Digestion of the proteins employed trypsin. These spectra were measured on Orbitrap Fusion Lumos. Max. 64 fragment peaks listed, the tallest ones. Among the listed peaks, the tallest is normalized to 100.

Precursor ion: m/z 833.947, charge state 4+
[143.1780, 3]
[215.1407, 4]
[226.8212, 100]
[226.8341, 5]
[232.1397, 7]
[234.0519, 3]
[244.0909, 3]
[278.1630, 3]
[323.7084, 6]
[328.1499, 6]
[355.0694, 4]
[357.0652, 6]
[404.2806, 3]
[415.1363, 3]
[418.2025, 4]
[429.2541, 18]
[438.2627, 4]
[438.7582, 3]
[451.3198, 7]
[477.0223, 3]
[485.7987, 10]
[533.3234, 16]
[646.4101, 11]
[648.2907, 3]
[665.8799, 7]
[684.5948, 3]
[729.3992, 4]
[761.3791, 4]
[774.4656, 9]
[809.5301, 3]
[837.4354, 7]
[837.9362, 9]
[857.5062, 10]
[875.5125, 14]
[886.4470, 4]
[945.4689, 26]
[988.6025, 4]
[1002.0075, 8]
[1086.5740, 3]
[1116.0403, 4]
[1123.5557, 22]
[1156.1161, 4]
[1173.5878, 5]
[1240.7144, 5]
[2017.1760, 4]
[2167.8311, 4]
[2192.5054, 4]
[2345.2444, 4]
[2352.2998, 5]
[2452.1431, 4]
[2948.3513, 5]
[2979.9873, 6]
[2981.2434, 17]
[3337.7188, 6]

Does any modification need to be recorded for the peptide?
Yes. Modification list: a TMTpro tag on the N-terminus and a TMTpro tag on K17.

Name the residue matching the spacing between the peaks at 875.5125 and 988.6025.
The two peaks differ by 113.0900; this matches leucine or isoleucine (L/I), residue mass 113.0841.

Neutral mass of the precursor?
With 1.00728 as the proton mass, (m/z − 1.00728) × 4 = 3331.759 Da.

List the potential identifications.
1) [TMTpro]-VELQTLVNEITDSETYK[TMTpro]ITEADGR (confident, 99%)

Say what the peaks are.
232.1397  y(2) +GR
418.2025  y(4) +AD
648.2907  y(6) +TE
761.3791  y(7) +I
729.3992  y(10)++ +TYK[TMTpro]
837.4354  y(12)++ +SE
945.4689  y(14)++ +TD
1002.0075  y(15)++ +I
1123.5557  y(17)++ +NE
404.2806  b(1) +[TMTpro]-V
533.3234  b(2) +E
646.4101  b(3) +L
774.4656  b(4) +Q
875.5125  b(5) +T
988.6025  b(6) +L
886.4470  y(13)-NH3++
857.5062  b(5)-H2O
244.0909  int. ADG
837.9362  y(12)++ iso1

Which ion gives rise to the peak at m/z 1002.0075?
The ion observed at m/z 1002.0075 is y(15)++. It represents the last 15 residues (ITDSETYKITEADGR), charge 2+.

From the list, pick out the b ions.
b1, b2, b3, b4, b5 and b6.

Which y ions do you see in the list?
y2, y4, y6, y7, y10, y12, y14, y15 and y17.

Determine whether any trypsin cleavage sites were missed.
1; cleavage was missed after K17.